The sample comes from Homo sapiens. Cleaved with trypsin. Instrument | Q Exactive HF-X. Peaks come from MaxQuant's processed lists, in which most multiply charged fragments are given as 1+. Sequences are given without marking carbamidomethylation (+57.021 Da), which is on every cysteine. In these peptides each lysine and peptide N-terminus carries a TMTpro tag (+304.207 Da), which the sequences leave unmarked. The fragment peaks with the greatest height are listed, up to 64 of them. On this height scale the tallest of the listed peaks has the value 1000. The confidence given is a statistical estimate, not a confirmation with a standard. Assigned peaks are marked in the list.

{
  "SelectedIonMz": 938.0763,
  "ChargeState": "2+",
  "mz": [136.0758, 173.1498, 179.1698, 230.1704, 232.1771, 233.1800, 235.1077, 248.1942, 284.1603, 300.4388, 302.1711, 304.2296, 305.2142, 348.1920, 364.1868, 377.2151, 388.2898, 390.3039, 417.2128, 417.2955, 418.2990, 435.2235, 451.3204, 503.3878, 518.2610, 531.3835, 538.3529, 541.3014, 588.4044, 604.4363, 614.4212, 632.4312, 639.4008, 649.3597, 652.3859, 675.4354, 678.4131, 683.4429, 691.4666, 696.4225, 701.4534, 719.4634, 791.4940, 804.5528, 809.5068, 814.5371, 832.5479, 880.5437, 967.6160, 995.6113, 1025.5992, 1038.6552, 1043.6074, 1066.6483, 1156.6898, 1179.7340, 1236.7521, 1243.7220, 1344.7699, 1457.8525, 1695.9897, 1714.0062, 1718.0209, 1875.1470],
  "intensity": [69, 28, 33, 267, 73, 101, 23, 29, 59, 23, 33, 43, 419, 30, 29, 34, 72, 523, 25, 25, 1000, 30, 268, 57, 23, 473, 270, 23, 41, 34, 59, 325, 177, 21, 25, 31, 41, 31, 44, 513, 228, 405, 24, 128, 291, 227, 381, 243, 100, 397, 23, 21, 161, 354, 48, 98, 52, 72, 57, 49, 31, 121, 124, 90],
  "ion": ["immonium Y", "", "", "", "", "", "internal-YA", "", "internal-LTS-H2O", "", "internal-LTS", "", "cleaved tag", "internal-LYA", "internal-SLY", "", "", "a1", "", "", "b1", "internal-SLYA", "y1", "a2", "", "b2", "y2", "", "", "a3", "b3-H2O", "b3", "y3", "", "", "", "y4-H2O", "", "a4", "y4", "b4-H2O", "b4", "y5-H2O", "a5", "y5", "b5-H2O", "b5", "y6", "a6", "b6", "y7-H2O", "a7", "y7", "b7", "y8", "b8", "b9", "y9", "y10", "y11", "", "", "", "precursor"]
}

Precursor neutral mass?
Using (m/z − 1.00728) × 2, the mass is 1874.138 Da.

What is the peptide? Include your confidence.
ILTSLYALGTSK
Chance of being right: 99%

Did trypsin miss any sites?
None present.

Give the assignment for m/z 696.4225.
mz=696.4225; ion=y4; description=the last 4 residues (GTSK), charge 1+

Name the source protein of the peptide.
Ryanodine receptor 2 (RYR2, Q92736), residues 3133 to 3144.

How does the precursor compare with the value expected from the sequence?
Against the calculated m/z of 938.0760, the error is +0.3 ppm.